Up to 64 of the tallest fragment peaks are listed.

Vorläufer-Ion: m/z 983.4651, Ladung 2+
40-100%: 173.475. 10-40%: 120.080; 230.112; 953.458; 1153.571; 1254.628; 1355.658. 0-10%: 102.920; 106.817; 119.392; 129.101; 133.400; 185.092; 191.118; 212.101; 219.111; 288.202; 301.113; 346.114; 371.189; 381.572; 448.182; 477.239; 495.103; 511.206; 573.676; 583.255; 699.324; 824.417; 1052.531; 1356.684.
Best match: FAGGDYTTTVEAYISASGR
Est. probability: 99%
Not ruled out: none
Chemical formula: C86H128N22O31 | Theoretical neutral mass: 1964.9116 Da | Bond coverage: 9 of 18 | Precursor neutral mass: 1964.916 Da | Residues whose order the peaks leave open: F1-A2, G3-D5, A12-I14, S15-R19
What each peak is: imm F at 120.080, a(2) at 191.118, b(2) at 219.111, int AGGD at 301.113, b(5) at 448.182, y(5) at 477.239, y(8) at 824.417, y(9) at 953.458, y(10) at 1052.531, y(11) at 1153.571, y(12) at 1254.628, y(13) at 1355.658

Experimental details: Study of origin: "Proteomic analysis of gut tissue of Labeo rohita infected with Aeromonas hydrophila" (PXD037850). The sample was obtained from Labeo rohita. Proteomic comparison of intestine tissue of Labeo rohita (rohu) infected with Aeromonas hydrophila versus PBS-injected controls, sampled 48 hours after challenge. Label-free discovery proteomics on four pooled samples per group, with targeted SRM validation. Sample details: material: intestine tissue; treatment: vehicle (PBS injection); time: 48 hours post infection. Proteolysis was carried out with trypsin. The fragmentation method was HCD, and the measurements were made on Orbitrap Fusion.